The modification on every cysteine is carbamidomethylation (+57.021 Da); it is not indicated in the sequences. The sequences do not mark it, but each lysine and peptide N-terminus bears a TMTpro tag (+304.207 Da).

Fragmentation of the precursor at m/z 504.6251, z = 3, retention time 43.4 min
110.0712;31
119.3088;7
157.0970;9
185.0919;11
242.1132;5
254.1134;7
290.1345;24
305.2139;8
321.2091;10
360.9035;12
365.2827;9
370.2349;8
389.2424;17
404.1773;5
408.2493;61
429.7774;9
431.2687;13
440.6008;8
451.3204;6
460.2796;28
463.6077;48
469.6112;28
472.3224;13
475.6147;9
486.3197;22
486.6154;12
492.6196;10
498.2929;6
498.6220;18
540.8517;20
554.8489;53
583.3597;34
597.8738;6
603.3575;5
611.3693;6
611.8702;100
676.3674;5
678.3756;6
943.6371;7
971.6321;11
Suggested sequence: RVLGQLHGGPSS
Reliability: likely, 70%
Other possibilities: another sequence or form [long shot, 30%]
Ions assigned:
110.0712;31 [imm(H)]
119.3088;7 [unassigned]
157.0970;9 [PS-CO internal]
185.0919;11 [PS internal]
242.1132;5 [GPS internal]
254.1134;7 [unassigned]
290.1345;24 [y3]
305.2139;8 [tag ion]
321.2091;10 [unassigned]
360.9035;12 [unassigned]
365.2827;9 [unassigned]
370.2349;8 [unassigned]
389.2424;17 [unassigned]
404.1773;5 [y5]
408.2493;61 [unassigned]
429.7774;9 [b5 2+]
431.2687;13 [unassigned]
440.6008;8 [unassigned]
451.3204;6 [unassigned]
460.2796;28 [unassigned]
463.6077;48 [unassigned]
469.6112;28 [unassigned]
472.3224;13 [unassigned]
475.6147;9 [unassigned]
486.3197;22 [b6 2+]
486.6154;12 [unassigned]
492.6196;10 [unassigned]
498.2929;6 [unassigned]
498.6220;18 [precursor-H2O 3+]
540.8517;20 [unassigned]
554.8489;53 [b7 2+]
583.3597;34 [b8 2+]
597.8738;6 [unassigned]
603.3575;5 [b9-NH3 2+]
611.3693;6 [unassigned]
611.8702;100 [b9 2+]
676.3674;5 [unassigned]
678.3756;6 [unassigned]
943.6371;7 [a6]
971.6321;11 [b6]

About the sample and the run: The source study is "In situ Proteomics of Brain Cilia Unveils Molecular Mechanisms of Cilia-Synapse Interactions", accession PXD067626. Biological source: Mus musculus. Recorded for this sample: extract: streptavidin-enriched biotinylated proteins. Protease used: trypsin. How were the ions fragmented? By HCD.